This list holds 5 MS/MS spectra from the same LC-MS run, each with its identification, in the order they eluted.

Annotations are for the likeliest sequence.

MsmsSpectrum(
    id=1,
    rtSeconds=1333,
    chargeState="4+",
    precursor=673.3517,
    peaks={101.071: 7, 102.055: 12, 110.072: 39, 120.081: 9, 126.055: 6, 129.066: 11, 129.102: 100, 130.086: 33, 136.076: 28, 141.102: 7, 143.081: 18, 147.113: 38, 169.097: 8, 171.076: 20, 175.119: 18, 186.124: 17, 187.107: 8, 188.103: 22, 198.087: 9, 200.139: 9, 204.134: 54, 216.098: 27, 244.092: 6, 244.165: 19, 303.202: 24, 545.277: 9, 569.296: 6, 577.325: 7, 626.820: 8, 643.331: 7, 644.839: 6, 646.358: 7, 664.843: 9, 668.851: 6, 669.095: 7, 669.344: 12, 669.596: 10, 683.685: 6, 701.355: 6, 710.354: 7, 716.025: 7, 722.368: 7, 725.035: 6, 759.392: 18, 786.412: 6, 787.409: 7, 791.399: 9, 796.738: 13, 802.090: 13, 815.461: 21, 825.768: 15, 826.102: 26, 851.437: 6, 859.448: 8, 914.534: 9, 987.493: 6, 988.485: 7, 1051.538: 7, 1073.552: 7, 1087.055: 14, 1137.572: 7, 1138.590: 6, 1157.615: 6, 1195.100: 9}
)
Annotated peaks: {"129.102": "y1-H2O", "204.134": "y2", "110.072": "immonium H", "147.113": "y1", "130.086": "y1-NH3", "216.098": "b2", "826.102": "y21+++ iso1", "303.202": "y3", "188.103": "a2", "759.392": "y19+++", "186.124": "y2-H2O", "825.768": "y21+++", "802.090": "y20+++", "796.738": "b20+++", "102.055": "immonium E", "669.344": "parent-NH3++++ iso1", "669.596": "parent-NH3++++ iso2", "198.087": "b2-H2O", "200.139": "int AK", "187.107": "y2-NH3", "859.448": "y22+++", "669.095": "parent-NH3++++", "716.025": "b18+++", "577.325": "y10++", "1138.590": "y19++", "668.851": "parent-H2O++++", "644.839": "y22++++"}
Top candidate: NTAKLDRETEELHHDRVTLEVGK
Confidence: 90%
Calculated monoisotopic mass: 2689.3784 Da
Bond coverage: 9 of 22
Protein: Endothelial differentiation-related factor 1 (EDF1, O60869)

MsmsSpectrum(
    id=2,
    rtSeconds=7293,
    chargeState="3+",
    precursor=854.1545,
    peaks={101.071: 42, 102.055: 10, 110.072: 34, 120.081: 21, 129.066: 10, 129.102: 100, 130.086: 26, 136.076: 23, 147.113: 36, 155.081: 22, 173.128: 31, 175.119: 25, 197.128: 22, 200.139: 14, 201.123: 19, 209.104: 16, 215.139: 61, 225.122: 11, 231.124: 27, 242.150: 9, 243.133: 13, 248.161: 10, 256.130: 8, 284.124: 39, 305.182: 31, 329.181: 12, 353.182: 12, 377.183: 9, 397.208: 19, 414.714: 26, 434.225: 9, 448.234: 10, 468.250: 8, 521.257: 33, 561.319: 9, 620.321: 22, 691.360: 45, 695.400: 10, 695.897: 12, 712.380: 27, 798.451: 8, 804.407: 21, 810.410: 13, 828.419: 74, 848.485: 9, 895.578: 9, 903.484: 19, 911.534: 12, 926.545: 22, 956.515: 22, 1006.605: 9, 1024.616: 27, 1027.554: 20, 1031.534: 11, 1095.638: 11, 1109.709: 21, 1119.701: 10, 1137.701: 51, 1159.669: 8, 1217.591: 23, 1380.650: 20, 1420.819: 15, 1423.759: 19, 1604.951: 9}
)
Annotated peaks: {"129.102": "y1-H2O", "828.419": "y8", "215.139": "a2", "1137.701": "b10", "691.360": "y7", "101.071": "immonium Q", "284.124": "int PGE", "147.113": "y1", "110.072": "immonium H", "521.257": "y5", "305.182": "y3", "1024.616": "b9", "712.380": "y14++", "130.086": "y1-NH3", "414.714": "y8++", "956.515": "y9", "620.321": "y6", "926.545": "b17-H2O++", "155.081": "int PG", "1109.709": "a10", "1027.554": "y10", "397.208": "int LPGE", "1423.759": "y14", "209.104": "y4-NH3++", "1420.819": "b13", "200.139": "int AK", "243.133": "b2", "810.410": "y8-H2O", "353.182": "b3-H2O", "911.534": "b8", "225.122": "b2-H2O", "1095.638": "y21++", "248.161": "y2", "1119.701": "b10-H2O", "102.055": "a1", "242.150": "int IQ", "1006.605": "b9-H2O", "848.485": "parent-NH3+++", "1604.951": "b15", "434.225": "y4", "1159.669": "y22++", "798.451": "b7"}
Top candidate: EIQTAVRLLLPGELAKHAVSEGTK
Confidence: 99%
Calculated monoisotopic mass: 2559.4384 Da
Bond coverage: 17 of 23

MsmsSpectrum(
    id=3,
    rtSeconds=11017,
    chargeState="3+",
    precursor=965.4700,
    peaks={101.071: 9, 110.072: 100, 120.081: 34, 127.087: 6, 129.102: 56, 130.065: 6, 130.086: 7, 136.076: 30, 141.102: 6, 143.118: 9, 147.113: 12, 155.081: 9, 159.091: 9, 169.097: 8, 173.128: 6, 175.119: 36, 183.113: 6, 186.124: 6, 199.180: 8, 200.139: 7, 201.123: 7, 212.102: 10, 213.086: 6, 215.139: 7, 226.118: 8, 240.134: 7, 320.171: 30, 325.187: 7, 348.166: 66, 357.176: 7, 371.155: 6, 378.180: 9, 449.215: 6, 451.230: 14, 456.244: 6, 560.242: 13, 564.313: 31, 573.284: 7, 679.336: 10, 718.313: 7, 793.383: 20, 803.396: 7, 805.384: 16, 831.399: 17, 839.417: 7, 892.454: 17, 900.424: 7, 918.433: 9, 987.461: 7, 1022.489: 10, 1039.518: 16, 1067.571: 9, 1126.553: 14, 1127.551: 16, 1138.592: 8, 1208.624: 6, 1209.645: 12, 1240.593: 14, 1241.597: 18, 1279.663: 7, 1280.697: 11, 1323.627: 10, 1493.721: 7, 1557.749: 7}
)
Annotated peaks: {"110.072": "immonium H", "348.166": "b3-NH3", "175.119": "y1", "120.081": "immonium F", "564.313": "y4", "793.383": "y6", "1241.597": "y10 iso1", "831.399": "b8-NH3", "892.454": "y7", "1039.518": "y8", "1127.551": "y9 iso1", "451.230": "y3", "1126.553": "y9", "1240.593": "y10", "560.242": "b5-NH3", "679.336": "y5", "1022.489": "b10", "101.071": "a1", "918.433": "b9-NH3", "226.118": "y3++", "200.139": "a2", "718.313": "b7-NH3", "201.123": "int IS", "183.113": "int IS-H2O", "449.215": "int VHPD", "173.128": "int IS-CO", "371.155": "int PDTG", "213.086": "int PD"}
Top candidate: QVHPDTGISSKAMGIMNSFVNDIFER via the M+1 peak
Confidence: 85%
Other candidates: other (15%)
Calculated monoisotopic mass: 2892.3898 Da
Bond coverage: 10 of 25

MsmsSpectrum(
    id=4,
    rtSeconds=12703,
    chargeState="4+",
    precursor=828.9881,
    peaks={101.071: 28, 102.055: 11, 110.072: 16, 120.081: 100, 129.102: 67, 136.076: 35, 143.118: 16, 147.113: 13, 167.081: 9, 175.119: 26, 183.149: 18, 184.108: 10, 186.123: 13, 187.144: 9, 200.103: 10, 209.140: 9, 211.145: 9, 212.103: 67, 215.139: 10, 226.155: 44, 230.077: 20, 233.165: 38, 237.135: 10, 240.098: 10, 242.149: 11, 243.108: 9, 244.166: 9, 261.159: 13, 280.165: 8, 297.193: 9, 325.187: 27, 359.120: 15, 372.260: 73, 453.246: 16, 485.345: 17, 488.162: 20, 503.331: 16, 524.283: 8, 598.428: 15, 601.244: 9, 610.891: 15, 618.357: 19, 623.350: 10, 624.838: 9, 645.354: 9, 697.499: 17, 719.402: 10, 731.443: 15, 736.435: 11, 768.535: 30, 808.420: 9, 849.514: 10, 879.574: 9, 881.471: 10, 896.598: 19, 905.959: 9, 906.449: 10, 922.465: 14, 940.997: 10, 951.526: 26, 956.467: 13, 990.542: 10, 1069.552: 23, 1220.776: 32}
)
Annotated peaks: {"372.260": "y3", "129.102": "y1-H2O", "1220.776": "y11", "768.535": "y7", "101.071": "immonium Q", "325.187": "int LPN", "1069.552": "b9", "230.077": "b2", "488.162": "b4", "896.598": "y8", "697.499": "y6", "485.345": "y4", "453.246": "int PNIQ", "598.428": "y5", "359.120": "b3", "610.891": "y11++", "956.467": "b8", "147.113": "y1", "102.055": "immonium E", "623.350": "int PNIQAV", "990.542": "b19++", "243.108": "int QGG", "879.574": "y8-NH3", "601.244": "b5", "524.283": "int PNIQA"}
Top candidate: NDEELNKLLGKVTIAQGGVLPNIQAVLLPKK
Confidence: 99%
Calculated monoisotopic mass: 3311.9181 Da
Bond coverage: 15 of 30

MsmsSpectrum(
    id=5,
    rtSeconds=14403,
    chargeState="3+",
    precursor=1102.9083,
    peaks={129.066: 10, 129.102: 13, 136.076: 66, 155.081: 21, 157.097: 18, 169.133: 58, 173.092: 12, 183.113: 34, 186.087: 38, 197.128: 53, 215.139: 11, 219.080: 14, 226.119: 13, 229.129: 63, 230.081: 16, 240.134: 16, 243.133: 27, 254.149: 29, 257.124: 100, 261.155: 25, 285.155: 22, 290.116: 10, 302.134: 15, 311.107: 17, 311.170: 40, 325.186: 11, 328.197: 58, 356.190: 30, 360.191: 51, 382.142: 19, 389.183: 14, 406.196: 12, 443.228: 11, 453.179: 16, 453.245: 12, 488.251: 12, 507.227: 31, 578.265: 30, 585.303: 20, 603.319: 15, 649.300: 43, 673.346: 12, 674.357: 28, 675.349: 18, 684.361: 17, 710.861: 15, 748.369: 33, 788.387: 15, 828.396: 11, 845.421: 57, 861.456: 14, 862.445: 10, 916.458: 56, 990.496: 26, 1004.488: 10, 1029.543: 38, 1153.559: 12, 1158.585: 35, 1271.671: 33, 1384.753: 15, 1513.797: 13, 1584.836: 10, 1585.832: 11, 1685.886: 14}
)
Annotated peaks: {"257.124": "int NAA", "136.076": "immonium Y", "328.197": "a5", "845.421": "y8", "916.458": "y9", "360.191": "int PVY", "649.300": "int PVYM[+15.9949]AA", "1029.543": "y10", "186.087": "int GAG", "1158.585": "y11", "1271.671": "y12", "507.227": "int PVYM[+15.9949]", "356.190": "b5", "578.265": "int PVYM[+15.9949]A", "674.357": "y6", "261.155": "y2", "285.155": "b4", "382.142": "int YM[+15.9949]A", "157.097": "b2", "684.361": "y13-NH3++", "453.179": "int YM[+15.9949]AA", "1384.753": "y13", "302.134": "int TAE", "603.319": "y5", "389.183": "int M[+15.9949]AAV", "1685.886": "y16", "129.102": "a2", "1513.797": "y14", "226.119": "int GAP", "406.196": "int LEY", "453.245": "b6", "1585.832": "y15 iso1", "325.186": "int GAPV", "828.396": "y8-NH3", "1584.836": "y15", "1004.488": "b11", "290.116": "int M[+15.9949]AA"}
Top candidate: VGAGAPVYM[+15.9949]AAVLEYLTAEILELAGNAARDNK
Confidence: 99%
Calculated monoisotopic mass: 3305.6966 Da
Bond coverage: 17 of 31

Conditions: Sample source (organism): Homo sapiens. The sample: material: peripheral blood mononuclear cells; treatment: inflammatory stimulation plus dexamethasone; extract: nuclear proteins; method: Q Exactive LC-MS/MS. The digestion used trypsin. The method of fragmentation was HCD.